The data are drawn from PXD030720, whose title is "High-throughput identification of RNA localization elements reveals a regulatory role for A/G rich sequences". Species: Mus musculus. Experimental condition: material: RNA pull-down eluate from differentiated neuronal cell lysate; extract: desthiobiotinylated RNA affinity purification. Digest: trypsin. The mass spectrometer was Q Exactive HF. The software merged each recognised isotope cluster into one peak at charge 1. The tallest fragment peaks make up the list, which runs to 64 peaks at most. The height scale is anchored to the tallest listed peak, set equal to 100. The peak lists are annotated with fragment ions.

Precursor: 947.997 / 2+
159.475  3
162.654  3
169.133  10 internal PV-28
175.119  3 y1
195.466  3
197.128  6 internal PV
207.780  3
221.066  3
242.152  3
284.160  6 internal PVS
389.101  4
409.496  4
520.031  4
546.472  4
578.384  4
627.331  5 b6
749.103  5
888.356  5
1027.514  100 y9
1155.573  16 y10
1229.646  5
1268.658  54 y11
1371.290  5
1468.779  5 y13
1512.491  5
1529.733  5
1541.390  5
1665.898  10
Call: TEPVSILQPQTTVNPDR (prob. 0.90)
Mods: none
Elemental formula: C81H135N23O29
Source protein: RNA-binding protein Nova-1 (Nova1, Q9JKN6)
Location: 130-146
Organism: Mus musculus
Observed mass: 1893.979 Da